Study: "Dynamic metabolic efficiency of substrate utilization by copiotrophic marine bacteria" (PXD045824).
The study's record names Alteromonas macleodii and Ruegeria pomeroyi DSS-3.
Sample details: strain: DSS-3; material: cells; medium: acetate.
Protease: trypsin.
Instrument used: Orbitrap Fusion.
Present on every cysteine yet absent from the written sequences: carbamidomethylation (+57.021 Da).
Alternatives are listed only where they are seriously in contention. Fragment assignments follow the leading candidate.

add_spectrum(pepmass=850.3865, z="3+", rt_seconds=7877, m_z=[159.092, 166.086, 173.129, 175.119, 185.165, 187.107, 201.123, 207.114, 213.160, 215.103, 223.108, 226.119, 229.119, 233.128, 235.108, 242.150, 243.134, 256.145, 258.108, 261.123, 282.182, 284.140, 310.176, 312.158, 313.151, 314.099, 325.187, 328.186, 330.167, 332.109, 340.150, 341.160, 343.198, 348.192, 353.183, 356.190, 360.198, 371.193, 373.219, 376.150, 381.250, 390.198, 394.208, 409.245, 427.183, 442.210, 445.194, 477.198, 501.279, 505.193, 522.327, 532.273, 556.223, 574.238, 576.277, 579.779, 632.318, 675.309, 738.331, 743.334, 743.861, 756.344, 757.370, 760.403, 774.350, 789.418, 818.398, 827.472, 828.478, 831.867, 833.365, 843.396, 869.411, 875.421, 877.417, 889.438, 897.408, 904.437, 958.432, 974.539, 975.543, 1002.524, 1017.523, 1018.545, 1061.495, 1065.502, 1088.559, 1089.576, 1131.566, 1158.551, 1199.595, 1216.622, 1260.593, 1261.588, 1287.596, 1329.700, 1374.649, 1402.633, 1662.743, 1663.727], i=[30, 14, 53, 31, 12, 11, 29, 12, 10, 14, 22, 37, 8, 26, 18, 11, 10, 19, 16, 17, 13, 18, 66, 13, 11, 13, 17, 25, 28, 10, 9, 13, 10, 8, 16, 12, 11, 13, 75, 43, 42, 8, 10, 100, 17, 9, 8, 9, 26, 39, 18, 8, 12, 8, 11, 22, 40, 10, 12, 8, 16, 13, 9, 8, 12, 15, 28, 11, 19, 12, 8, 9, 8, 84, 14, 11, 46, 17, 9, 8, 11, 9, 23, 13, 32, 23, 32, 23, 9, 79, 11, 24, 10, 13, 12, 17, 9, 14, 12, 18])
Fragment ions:
175.12,y1
373.22,y3
501.28,y4
632.32,y5
818.40,y6
875.42,y7
1061.50,y8
1158.55,y9
579.78,y9++
1287.60,y10
1402.63,y11
1662.74,y13
831.87,y13++
201.12,b2
330.17,b3
774.35,b7
356.19,y3-NH3
312.16,b3-H2O
756.34,b7-H2O
173.13,a2
314.10,internal-DDT-H2O
332.11,internal-DDT
341.16,internal-PWG
376.15,internal-PYD
445.19,internal-LDDT
505.19,internal-PYDE
159.09,Imm-W
Peptide call: SIELDDTLPYDEPWGWMQPTR (prob. 0.90)
Modifications: none
Chemical formula: C115H165N27O37S
Precursor error: -8.0 ppm
Bonds covered: 14 of 20
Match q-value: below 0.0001
From protein: TPR domain protein (SPO2072, Q5LRQ3)
Neutral mass: 2548.138 Da